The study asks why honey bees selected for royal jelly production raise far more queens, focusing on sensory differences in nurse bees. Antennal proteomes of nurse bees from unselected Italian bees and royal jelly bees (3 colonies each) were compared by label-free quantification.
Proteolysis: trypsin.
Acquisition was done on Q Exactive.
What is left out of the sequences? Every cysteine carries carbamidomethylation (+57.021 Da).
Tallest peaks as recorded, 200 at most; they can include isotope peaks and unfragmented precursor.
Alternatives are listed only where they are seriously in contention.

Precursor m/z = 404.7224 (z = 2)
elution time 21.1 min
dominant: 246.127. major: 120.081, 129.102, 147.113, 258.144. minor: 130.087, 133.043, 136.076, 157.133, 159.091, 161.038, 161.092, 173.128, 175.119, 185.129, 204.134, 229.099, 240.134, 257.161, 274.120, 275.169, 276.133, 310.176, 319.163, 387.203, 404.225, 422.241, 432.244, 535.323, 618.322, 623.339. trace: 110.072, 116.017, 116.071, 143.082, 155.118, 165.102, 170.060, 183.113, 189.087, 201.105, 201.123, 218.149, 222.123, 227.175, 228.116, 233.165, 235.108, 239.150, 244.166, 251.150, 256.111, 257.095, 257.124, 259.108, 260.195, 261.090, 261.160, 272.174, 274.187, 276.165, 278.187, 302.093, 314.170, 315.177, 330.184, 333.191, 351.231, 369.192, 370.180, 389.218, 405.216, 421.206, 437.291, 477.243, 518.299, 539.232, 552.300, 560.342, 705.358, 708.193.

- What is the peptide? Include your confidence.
  1. CLIFAGK | almost certain, 98%

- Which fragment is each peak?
  147.113 = y1; 204.134 = y2; 275.169 = y3; 422.241 = y4; 535.323 = y5; 274.120 = b2; 387.203 = b3; 129.102 = y1-H2O; 130.087 = y1-NH3; 257.161 = y3-H2O; 258.144 = y3-NH3; 518.299 = y5-NH3; 256.111 = b2-H2O; 369.192 = b3-H2O; 133.043 = a1; 246.127 = a2; 227.175 = internal LI; 233.165 = internal IF-CO; 261.160 = internal IF; 276.133 = internal FAG; 389.218 = internal IFAG; 120.081 = imm F